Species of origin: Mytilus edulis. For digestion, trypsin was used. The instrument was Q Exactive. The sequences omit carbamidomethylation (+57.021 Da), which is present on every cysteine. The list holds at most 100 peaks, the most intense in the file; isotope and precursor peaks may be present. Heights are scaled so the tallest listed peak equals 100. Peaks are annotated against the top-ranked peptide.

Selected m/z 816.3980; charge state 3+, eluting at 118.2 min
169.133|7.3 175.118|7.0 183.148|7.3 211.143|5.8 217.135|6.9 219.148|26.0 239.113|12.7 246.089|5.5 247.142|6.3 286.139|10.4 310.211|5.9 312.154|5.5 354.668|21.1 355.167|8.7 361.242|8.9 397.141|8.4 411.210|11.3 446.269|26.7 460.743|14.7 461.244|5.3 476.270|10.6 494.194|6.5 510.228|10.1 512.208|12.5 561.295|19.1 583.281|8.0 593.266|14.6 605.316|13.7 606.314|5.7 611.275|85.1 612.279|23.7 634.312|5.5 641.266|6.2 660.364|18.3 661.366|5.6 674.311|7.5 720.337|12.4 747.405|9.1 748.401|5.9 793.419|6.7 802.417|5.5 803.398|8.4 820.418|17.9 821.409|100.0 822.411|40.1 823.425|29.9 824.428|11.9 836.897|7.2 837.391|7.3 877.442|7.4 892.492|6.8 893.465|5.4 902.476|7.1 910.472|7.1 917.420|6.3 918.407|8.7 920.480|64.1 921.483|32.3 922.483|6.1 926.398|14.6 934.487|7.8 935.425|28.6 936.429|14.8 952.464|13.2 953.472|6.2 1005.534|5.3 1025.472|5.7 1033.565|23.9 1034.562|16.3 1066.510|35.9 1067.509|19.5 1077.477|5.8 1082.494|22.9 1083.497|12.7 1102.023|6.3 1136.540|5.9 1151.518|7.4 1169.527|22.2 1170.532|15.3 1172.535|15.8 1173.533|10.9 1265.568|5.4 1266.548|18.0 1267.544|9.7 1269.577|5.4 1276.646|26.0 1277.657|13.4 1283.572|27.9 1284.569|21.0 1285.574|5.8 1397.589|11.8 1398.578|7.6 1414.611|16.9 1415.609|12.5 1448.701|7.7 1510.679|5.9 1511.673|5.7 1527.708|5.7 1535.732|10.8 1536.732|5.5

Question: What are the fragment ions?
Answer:
361.24,y3 +TLK
476.27,y4 +D
605.32,y5 +E
720.34,y6 +D
935.43,y8 +NT
1082.49,y9 +F
1169.53,y10 +S
1283.57,y11 +N
1414.61,y12 +M
239.11,b2 +TH
512.21,b5 +GTD
611.28,b6 +V
354.67,b7²⁺ +P
821.41,b8 +L
411.21,b8²⁺
920.48,b9 +V
460.74,b9²⁺
1033.57,b10 +L
917.42,y8-H2O
918.41,y8-NH3
1151.52,y10-H2O
1265.57,y11-H2O
1266.55,y11-NH3
1397.59,y12-NH3
1510.68,y13-NH3
494.19,b5-H2O
593.27,b6-H2O
803.40,b8-H2O
902.48,b9-H2O
583.28,a6
793.42,a8
183.15,internal PL-CO
211.14,internal PL
246.09,internal MN
310.21,internal VPL
312.15,internal DVP
355.17,b7²⁺ M+1
461.24,b9²⁺ M+1
606.31,y5 M+1
612.28,b6 M+1
822.41,b8 M+1
921.48,b9 M+1
922.48,b9 M+2
936.43,y8 M+1
1034.56,b10 M+1
1083.50,y9 M+1
1170.53,y10 M+1
1267.54,y11-NH3 M+1
1284.57,y11 M+1
1285.57,y11 M+2
1415.61,y12 M+1
1511.67,y13-NH3 M+1

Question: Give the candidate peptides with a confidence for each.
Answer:
#1 THGTDVPLVLMNSFNTDEDTLK | 0.99

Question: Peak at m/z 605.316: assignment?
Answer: Peak m/z 605.316 -> y5: the last 5 residues (EDTLK), charge 1+.